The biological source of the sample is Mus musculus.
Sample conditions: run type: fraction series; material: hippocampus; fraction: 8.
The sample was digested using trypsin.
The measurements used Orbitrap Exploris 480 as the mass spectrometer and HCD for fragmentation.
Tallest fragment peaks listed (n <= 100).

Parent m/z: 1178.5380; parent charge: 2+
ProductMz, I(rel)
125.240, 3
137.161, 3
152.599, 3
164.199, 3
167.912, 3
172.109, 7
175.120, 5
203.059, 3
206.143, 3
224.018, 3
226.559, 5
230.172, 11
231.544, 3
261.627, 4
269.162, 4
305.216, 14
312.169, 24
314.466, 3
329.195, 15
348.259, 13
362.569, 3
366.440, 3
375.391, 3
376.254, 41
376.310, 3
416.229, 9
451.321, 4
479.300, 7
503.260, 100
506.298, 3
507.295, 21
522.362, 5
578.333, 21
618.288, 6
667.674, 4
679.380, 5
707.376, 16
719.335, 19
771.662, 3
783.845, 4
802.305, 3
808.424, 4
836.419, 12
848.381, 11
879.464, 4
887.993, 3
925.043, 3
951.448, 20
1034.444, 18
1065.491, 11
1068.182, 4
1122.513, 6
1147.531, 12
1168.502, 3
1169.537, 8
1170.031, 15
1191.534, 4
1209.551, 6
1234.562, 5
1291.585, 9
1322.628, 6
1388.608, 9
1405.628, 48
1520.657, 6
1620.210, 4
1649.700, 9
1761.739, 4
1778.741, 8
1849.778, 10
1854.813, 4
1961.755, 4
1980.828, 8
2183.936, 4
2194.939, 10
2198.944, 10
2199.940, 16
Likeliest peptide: [TMTpro]-AMAEEDNGSIGEETDSSPGR
Certainty: almost certain, 99%
Also possible: none close
Elemental formula: C87[13C]7H151N25[15N]2O41S
Error: +6.7 ppm
Backbone bonds with an ion: 17 of 19
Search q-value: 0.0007
Protein match: Stromal interaction molecule 1 (Stim1, P70302)
Residues: 652-671
Observed mass: 2355.061 Da
Ion assignments:
y1	175.120
whole tag	305.216
y3-NH3	312.169
y3	329.195
a1	348.259
b1	376.254
y4	416.229
a2	479.300
y5	503.260
b2	507.295
b3	578.333
y6	618.288
a4	679.380
b4	707.376
y7	719.335
a5	808.424
b5	836.419
y8	848.381
b6	951.448
y10	1034.444
b7	1065.491
b8	1122.513
y11	1147.531
parent-H2O++	1169.537
parent-NH3++	1170.031
b9-H2O	1191.534
b9	1209.551
y12	1234.562
y13	1291.585
b10	1322.628
y14-NH3	1388.608
y14	1405.628
y15	1520.657
y16	1649.700
y17	1778.741
y18	1849.778
y19	1980.828